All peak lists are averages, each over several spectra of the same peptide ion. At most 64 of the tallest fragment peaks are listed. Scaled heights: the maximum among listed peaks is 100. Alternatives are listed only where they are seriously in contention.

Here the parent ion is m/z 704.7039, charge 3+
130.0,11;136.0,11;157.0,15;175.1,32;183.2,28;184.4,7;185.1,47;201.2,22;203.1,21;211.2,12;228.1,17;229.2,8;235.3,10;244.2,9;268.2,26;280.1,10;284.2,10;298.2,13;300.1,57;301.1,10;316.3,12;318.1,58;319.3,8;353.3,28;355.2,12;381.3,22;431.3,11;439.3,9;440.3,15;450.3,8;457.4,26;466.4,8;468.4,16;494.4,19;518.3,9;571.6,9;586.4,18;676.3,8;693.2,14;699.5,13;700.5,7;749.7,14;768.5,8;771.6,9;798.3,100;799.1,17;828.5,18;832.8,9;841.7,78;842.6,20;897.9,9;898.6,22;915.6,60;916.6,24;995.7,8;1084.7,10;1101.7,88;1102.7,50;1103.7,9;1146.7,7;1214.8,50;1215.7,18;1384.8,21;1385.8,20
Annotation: y2 +PK 244.2 | y4 +GR 457.4 | y5 +E 586.4 | y6 +L 699.5 | y7 +E 828.5 | y8 +S 915.6 | y9 +W 1101.7 | y10 +L 1214.8 | y12 +GL 1384.8 | y12^2+ 693.2 | y13^2+ +L 749.7 | y14^2+ +P 798.3 | y15^2+ +S 841.7 | b2 +DS 203.1 | b3 +D 318.1 | b4 +L 431.3 | b5 +S 518.3 | y4-H2O 439.3 | y4-NH3 440.3 | b2-H2O 185.1 | b3-H2O 300.1 | a2 175.1 | y6 iso1 700.5 | y8 iso1 916.6 | y9 iso1 1102.7 | y10 iso1 1215.7 | y12 iso1 1385.8
Sequence: DSDLSPLGLLWSELEGRPK, probability 99%
Modifications: none | Matched intensity: 65% | Backbone bonds with an ion: 14 of 18 | Stretches of unproven order: D1-S2, G8-L9, G16-R17, P18-K19

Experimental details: Species of origin: Zea mays. Fragmentation mode: HCD. Fragment masses are of low resolution, good to about 0.5 m/z.